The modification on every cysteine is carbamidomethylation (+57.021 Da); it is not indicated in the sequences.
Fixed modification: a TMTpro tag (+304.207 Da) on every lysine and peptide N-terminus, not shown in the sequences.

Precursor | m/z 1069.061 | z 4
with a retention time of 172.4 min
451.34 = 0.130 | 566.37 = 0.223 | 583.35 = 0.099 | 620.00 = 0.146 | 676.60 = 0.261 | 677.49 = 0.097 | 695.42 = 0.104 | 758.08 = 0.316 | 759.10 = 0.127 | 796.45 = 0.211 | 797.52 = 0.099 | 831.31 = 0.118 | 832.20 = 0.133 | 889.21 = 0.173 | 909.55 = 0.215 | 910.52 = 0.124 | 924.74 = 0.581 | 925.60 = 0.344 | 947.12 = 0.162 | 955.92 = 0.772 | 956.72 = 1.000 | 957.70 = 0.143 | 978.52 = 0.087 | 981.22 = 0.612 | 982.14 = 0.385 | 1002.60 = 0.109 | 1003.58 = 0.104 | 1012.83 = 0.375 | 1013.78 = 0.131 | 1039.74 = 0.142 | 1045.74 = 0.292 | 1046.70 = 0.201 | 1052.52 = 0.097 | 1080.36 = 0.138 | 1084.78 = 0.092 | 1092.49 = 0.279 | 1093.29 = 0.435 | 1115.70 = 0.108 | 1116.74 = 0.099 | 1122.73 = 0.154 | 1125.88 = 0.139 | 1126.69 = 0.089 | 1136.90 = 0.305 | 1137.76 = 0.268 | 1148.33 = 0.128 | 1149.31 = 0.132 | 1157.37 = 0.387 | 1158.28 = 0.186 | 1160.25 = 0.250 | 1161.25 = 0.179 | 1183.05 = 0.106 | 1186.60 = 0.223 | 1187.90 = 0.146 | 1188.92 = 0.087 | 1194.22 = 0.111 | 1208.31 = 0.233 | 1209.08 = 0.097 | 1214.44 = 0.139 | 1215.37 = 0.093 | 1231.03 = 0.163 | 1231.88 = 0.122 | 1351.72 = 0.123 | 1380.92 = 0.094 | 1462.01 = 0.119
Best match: FMPIMQWLYFDALECLPEDKEVLTEDK
Match probability: 0.99
Mods: only the fixed ones
Formula: C178[13C]21H305N35[15N]6O55S3
Share of listed intensity explained: 37%
Backbone bonds with an ion: 13 of 26
Protein: Ubiquitin-like modifier-activating enzyme 1 (UBA1, P22314)
Order not shown by the fragments: F1-M2, P3-Q6, W7-L8, F10-L13, P17-V22
Labelled peaks: y1 at 451.34 | y2 at 566.37 | b2 at 583.35 | y3 at 695.42 | b9^2 at 758.08 | y4 at 796.45 | y4 iso1 at 797.52 | y5 at 909.55 | y5 iso1 at 910.52 | y11^2 at 955.92 | b13^2 at 981.22 | y20^3 or y12^2 at 1012.83 | b14^2 at 1045.74 | b6 at 1052.52 | y13^2 at 1092.49 | b15^2 at 1125.88 | y14^2 at 1157.37 | y25^3 or b17^2 at 1231.03 | b8 at 1351.72 | y19^2 at 1462.01

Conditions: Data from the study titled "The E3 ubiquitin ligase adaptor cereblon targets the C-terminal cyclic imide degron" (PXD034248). Organism: Homo sapiens. Digestion enzyme: trypsin. How were the ions fragmented? By CID. Fragment masses are of low resolution, good to about 0.5 m/z.